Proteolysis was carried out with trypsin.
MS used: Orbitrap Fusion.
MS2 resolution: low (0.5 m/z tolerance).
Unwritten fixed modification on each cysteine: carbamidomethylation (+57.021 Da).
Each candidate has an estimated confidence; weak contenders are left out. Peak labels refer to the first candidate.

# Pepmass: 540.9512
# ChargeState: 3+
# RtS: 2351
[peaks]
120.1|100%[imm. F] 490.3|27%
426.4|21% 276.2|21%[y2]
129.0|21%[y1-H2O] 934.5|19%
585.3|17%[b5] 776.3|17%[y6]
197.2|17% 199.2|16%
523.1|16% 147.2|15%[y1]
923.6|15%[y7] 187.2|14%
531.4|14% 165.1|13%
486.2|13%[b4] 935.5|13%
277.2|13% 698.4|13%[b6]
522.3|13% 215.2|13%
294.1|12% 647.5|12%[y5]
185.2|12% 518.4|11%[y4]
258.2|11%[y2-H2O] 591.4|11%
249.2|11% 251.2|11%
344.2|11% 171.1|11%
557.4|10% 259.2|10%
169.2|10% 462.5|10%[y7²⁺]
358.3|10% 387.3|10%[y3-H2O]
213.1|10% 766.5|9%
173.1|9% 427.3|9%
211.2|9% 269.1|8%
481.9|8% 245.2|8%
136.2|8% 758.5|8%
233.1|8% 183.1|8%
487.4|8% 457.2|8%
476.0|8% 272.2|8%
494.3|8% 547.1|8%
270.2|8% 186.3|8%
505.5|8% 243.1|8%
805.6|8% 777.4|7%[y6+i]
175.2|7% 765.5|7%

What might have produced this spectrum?
KIDEVLFEELEEK
How sure: 0.99

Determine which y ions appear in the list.
y1, y2, y4, y5, y6 and y7.

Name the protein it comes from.
Signal recognition particle receptor FtsY (ftsY, P57137), residues 106 to 118.

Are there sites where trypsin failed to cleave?
1: after K1.